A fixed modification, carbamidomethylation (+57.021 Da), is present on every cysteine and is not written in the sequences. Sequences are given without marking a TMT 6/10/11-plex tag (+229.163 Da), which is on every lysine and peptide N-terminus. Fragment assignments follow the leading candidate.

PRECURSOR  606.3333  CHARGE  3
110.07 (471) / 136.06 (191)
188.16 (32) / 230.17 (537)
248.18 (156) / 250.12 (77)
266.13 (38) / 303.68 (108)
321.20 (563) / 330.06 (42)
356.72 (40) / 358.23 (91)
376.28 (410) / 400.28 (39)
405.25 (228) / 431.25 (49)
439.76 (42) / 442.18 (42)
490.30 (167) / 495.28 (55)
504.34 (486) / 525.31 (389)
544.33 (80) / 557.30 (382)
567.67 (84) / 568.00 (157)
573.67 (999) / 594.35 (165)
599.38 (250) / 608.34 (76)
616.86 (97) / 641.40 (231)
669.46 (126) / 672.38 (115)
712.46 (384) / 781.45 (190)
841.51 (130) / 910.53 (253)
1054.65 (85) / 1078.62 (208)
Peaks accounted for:
y1+ 376.28
y2+ 504.34
y3+ 641.40
y3++ 321.20
y4++ 356.72
y5++ 405.25
b1+ 358.23
b3+ 599.38
b4+ 712.46
b5+ 841.51
y6-H3PO4++ 439.76
b6-H3PO4+ 910.53
b8-H3PO4+ 1078.62
b9-H3PO4++ 608.34
b10-H3PO4++ 672.38
prec-H3PO4+++ 573.67
int HQ 266.13
immonium H 110.07
whole tag 230.17
Match: QQLLES[Phospho]PAHQK - 0.99
Theoretical neutral mass: 1815.9650 Da
Explained intensity: 67%
Cleavages seen: 9 of 10
From protein: Calmodulin-regulated spectrin-associated protein 1 (CAMSAP1, Q5T5Y3)
Precursor neutral mass: 1815.978 Da
Residues the ladder does not order: Q2-L3

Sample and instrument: Sample from Homo sapiens. The study compares two structurally related multi-kinase inhibitors, foretinib and cabozantinib, in lung cancer cells to explain their different anticancer activity. This dataset holds IMAC phosphoproteomics of H1155 cells treated with either drug or DMSO in duplicate, with all six samples combined in one TMT 6-plex pool and split into fractions. The digestion used trypsin. The measurements were made on Q Exactive.